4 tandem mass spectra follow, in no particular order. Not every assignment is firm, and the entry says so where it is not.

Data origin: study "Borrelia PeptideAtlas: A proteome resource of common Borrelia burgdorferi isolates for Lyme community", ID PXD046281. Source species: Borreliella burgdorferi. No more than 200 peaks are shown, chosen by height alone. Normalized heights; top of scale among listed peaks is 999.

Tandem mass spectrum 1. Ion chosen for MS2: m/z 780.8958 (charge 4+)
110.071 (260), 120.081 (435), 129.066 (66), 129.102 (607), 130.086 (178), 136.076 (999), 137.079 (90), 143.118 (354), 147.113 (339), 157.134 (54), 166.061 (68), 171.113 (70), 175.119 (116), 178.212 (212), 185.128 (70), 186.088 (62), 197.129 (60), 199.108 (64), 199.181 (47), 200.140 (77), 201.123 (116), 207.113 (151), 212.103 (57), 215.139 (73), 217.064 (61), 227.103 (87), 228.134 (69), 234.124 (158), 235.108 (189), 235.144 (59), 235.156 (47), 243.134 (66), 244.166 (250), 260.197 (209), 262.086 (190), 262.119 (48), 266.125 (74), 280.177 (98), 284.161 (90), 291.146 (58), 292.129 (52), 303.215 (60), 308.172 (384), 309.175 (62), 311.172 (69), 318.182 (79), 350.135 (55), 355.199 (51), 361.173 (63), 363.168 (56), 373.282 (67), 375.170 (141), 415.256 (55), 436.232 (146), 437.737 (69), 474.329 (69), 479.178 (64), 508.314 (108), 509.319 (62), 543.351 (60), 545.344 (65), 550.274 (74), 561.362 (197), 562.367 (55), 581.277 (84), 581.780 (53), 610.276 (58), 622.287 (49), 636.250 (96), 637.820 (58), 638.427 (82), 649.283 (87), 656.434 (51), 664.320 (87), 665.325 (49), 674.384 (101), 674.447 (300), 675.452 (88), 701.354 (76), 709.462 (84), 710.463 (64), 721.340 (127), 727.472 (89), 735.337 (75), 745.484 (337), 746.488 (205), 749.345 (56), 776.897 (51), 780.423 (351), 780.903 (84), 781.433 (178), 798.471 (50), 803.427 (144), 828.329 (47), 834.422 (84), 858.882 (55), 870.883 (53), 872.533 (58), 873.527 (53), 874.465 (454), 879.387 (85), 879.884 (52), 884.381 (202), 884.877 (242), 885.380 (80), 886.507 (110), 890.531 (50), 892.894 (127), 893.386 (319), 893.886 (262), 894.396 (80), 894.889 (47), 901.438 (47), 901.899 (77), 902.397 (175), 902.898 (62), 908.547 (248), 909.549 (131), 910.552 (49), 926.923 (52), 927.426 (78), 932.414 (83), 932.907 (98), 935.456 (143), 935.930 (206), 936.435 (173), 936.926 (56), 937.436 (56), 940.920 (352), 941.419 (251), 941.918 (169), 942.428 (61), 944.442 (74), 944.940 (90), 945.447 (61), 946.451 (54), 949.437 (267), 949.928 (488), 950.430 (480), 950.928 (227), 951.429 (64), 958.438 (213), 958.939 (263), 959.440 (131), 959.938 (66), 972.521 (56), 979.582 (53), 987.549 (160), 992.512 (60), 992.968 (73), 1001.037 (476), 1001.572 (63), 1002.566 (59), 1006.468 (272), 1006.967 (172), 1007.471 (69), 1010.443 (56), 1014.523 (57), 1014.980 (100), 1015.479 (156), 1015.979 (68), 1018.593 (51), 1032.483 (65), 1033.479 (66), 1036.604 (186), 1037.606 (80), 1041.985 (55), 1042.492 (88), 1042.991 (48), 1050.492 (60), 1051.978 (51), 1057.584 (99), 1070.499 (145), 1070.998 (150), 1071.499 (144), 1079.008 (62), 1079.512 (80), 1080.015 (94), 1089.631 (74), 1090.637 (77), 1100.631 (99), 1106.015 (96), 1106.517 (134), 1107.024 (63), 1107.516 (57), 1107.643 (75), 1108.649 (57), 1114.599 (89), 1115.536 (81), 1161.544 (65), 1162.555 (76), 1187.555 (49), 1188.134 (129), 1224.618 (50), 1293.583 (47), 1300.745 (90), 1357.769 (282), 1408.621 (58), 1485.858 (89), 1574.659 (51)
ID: no peptide assigned
Observed mass: 3119.554 Da

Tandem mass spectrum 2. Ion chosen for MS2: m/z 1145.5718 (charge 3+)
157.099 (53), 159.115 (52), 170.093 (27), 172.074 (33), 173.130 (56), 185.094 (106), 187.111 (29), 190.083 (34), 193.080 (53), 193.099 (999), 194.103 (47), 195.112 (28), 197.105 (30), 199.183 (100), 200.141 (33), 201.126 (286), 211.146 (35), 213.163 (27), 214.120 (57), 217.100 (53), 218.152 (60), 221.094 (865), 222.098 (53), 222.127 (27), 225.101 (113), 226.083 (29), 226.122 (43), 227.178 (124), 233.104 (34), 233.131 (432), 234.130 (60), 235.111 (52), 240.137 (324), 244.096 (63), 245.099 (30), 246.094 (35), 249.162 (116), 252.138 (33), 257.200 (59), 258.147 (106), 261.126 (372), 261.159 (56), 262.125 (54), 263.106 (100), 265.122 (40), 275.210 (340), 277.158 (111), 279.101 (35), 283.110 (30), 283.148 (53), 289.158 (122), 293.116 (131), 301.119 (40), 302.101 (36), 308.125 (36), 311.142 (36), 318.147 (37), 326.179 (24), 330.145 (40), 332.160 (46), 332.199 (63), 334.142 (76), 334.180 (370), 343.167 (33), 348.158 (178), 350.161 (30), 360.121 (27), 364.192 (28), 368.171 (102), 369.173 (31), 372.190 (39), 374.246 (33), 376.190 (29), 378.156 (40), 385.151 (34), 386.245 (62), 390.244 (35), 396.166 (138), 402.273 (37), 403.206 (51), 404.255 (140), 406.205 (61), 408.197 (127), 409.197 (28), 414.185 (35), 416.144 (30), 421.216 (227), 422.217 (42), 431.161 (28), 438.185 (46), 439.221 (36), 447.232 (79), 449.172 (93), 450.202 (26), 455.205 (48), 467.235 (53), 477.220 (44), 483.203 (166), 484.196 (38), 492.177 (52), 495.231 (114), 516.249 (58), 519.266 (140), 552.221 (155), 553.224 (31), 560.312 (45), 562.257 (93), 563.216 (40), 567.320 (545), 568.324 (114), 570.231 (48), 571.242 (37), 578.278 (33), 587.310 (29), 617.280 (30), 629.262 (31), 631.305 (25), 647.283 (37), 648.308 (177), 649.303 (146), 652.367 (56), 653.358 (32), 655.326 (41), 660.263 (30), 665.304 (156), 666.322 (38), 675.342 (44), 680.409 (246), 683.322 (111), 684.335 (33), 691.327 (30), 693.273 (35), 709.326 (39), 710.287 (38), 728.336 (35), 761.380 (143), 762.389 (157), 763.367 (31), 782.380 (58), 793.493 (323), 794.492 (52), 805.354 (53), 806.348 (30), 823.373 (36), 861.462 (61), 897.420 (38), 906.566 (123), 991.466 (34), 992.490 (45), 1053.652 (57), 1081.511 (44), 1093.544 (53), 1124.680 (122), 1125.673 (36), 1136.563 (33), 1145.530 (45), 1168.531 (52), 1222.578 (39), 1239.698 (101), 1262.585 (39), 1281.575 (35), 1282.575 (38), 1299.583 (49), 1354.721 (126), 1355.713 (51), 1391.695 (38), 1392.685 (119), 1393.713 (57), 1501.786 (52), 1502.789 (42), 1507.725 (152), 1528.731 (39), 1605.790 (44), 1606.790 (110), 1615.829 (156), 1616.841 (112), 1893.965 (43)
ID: GYLSPYFSTNKEN(+0.98)MSVNFDDAFILIYEKK (40%) / GYLSPYFSTN(+0.98)KENMSVNFDDAFILIYEKK (35%) / GYLSPYFSTNKENMSVNFDDAFILIYEKK at M+1 (25%)
Observed mass: 3433.694 Da
Interpreted peaks, assuming the first: y2 at 275.21; y3 at 404.26; y4 at 567.32; y5 at 680.41; y6 at 793.49; y7 at 906.57; y8 at 1053.65; y9 at 1124.68; y10 at 1239.70; y11 at 1354.72; y12 at 1501.79; y13 at 1615.83; y25(2+) at 1507.73; b2 at 221.09; b3 at 334.18; b4 at 421.22; y2-H2O at 257.20; y3-H2O at 386.25; y5-NH3(2+) at 332.20; b4-H2O at 403.21; b8-H2O at 897.42; a2 at 193.10; SP-CO internal at 157.10; SV-CO internal at 159.12; LS-CO internal at 173.13; SP internal at 185.09; SV internal at 187.11; IL-CO internal at 199.18; LS internal at 201.13; VN internal at 214.12; FS-H2O internal at 217.10; IL internal at 227.18; PY-CO internal at 233.13; NF-CO internal at 234.13; FS internal at 235.11; KE-H2O internal at 240.14; YL-CO internal at 249.16; KE internal at 258.15; PY internal at 261.13; FI internal at 261.16; NF internal at 262.13; FD internal at 263.11; YE-CO internal at 265.12; YL internal at 277.16; YF-CO internal at 283.15; YE internal at 293.12; DDA internal at 302.10; YF internal at 311.14; MSV internal at 318.15; SPY-H2O internal at 330.15; DAF internal at 334.14; SPY internal at 348.16; YLS internal at 364.19; NKE internal at 372.19; FIL internal at 374.25; LIY internal at 390.24; IYE internal at 406.21; PYF internal at 408.20; DAFI internal at 447.23; FDDA internal at 449.17; FSTN internal at 450.20; NFDD internal at 492.18; SPYF internal at 495.23; a2 iso1 at 194.10; b2 iso1 at 222.10; PYF internal iso1 at 409.20; b4 iso1 at 422.22; y4 iso1 at 568.32; y6 iso1 at 794.49; y9 iso1 at 1125.67; y11 iso1 at 1355.71; y12 iso1 at 1502.79; y13 iso1 at 1616.84

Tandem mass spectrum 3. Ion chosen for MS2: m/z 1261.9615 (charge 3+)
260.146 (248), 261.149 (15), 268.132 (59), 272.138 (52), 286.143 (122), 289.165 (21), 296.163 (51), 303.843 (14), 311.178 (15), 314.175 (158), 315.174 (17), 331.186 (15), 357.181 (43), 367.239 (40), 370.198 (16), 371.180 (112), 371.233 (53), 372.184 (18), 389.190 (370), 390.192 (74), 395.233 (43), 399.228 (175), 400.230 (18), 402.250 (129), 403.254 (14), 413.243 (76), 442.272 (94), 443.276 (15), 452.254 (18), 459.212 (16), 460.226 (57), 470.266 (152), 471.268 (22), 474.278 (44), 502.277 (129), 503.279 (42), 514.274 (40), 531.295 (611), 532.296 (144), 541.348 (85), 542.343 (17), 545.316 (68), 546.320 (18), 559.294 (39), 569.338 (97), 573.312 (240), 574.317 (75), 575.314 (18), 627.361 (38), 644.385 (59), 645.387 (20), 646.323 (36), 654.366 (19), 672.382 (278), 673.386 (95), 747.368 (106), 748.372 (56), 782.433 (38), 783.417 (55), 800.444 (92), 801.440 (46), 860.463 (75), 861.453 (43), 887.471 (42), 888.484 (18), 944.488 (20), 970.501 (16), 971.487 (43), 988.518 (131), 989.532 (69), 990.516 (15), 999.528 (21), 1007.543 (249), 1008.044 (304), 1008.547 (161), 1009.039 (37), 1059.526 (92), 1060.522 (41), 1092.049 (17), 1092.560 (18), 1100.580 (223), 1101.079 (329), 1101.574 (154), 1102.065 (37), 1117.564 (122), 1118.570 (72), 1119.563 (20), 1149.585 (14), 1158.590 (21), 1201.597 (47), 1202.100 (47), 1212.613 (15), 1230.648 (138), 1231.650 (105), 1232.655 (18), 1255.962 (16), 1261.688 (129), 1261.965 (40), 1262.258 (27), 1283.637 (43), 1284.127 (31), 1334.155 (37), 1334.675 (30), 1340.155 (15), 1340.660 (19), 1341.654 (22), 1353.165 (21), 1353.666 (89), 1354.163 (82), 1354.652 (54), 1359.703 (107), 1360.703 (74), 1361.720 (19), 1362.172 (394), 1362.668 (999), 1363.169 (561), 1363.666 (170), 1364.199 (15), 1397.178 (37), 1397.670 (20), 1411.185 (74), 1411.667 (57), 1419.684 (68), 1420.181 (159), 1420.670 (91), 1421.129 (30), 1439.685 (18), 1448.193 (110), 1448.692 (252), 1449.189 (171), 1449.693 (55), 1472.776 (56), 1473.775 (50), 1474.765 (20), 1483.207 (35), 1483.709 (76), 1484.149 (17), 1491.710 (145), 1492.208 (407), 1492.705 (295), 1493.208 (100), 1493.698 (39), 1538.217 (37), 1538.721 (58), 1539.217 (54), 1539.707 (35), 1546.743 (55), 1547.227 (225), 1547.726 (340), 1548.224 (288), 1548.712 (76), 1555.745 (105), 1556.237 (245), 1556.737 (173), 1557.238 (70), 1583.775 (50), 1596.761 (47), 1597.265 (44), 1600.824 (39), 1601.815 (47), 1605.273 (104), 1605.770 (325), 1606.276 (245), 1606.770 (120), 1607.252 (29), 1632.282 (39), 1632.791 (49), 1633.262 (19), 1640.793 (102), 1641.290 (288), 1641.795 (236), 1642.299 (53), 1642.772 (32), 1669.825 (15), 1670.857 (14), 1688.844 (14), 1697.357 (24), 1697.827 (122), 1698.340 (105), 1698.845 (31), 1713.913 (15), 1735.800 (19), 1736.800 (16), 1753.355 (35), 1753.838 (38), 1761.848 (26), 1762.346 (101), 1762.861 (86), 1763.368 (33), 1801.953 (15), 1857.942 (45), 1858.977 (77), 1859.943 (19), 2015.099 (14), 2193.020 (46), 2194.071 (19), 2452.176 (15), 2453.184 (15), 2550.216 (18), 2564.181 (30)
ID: no confident match
Observed mass: 3782.863 Da

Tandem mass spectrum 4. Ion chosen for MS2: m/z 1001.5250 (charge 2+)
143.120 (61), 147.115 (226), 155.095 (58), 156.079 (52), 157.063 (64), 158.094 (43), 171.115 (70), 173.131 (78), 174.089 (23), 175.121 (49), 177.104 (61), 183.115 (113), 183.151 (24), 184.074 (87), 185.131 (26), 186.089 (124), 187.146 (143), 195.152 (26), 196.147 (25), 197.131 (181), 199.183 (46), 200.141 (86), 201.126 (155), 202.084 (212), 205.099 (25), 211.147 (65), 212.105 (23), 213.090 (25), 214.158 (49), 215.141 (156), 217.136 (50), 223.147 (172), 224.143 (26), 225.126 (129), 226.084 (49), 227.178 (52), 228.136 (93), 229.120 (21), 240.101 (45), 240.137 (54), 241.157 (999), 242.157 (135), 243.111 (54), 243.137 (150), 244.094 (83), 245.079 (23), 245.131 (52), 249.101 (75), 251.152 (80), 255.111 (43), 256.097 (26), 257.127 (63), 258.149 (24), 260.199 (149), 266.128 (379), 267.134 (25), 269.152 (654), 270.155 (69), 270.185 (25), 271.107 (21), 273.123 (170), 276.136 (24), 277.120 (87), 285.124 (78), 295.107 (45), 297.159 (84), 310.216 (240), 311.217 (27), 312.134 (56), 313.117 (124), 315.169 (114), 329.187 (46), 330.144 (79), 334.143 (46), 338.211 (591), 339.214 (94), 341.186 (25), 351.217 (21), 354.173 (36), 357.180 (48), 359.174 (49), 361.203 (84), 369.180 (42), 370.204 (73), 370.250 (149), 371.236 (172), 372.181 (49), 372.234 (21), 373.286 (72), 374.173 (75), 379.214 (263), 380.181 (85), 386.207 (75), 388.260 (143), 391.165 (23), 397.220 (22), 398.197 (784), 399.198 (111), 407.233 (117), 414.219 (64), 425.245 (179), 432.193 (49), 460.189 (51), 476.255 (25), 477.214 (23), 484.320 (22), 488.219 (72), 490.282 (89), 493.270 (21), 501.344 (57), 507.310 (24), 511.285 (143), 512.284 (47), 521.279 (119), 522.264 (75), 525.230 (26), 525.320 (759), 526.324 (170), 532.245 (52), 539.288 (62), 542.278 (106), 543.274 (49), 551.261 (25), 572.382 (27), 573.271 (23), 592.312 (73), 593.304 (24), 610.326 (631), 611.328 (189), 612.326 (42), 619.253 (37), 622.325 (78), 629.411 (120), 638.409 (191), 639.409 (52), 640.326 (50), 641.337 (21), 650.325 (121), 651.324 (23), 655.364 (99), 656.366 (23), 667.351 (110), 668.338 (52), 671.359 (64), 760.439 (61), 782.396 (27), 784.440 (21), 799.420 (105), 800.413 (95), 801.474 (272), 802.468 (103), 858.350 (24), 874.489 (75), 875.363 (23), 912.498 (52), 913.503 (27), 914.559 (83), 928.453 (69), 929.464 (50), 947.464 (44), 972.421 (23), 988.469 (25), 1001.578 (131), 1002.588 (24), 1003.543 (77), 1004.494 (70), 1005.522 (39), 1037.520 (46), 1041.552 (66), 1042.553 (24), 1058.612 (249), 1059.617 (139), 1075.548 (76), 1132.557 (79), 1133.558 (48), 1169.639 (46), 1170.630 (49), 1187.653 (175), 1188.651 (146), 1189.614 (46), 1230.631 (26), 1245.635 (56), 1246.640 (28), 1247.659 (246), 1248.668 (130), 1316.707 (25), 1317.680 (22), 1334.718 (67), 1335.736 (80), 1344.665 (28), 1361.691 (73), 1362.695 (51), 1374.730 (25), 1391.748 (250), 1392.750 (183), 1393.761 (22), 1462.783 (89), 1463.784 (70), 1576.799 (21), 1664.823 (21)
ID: (-17.03)-QIISNAGFEGSIYIHQIK at M+1 (90%)
Observed mass: 2001.035 Da (M+1 peak)
Interpreted peaks: y1 at 147.12; y2 at 260.20; y3 at 388.26; y4 at 525.32; y5 at 638.41; y6 at 801.47; y7 at 914.56; y9 at 1058.61; y10 at 1187.65; y11 at 1334.72; y12 at 1391.75; y13 at 1462.78; b2 at 225.13; b3 at 338.21; b4 at 425.25; b5 at 539.29; b6 at 610.33; b7 at 667.35; y3-H2O at 370.25; y3-NH3 at 371.24; y4-H2O at 507.31; y6-NH3 at 784.44; y10-H2O at 1169.64; y10-NH3 at 1170.63; y11-H2O at 1316.71; y12-NH3 at 1374.73; b4-H2O at 407.23; b5-H2O at 521.28; b5-NH3 at 522.26; b6-H2O at 592.31; b6-NH3 at 593.30; b7-NH3 at 650.33; a2 at 197.13; a3 at 310.22; a5 at 511.29; GSI-H2O internal at 240.14; NAG internal at 243.11; SNA-H2O internal at 255.11; GSI internal at 258.15; SNA internal at 273.12; AGF internal at 276.14; ISN-H2O internal at 297.16; ISN internal at 315.17; SNAG internal at 330.14; GFE internal at 334.14; IHQ internal at 379.21; ISNA internal at 386.21; GFEG internal at 391.17; YIH internal at 414.22; YIHQ internal at 542.28; a3 iso1 at 311.22; b3 iso1 at 339.21; y3-NH3 iso1 at 372.23; a5 iso1 at 512.28; y4 iso1 at 526.32; YIHQ internal iso1 at 543.27; b6 iso1 at 611.33; b6 iso2 at 612.33; y5 iso1 at 639.41; b7-NH3 iso1 at 651.32; y6 iso1 at 802.47; y9 iso1 at 1059.62; y10 iso1 at 1188.65; y11 iso1 at 1335.74; y12 iso1 at 1392.75; y12 iso2 at 1393.76; y13 iso1 at 1463.78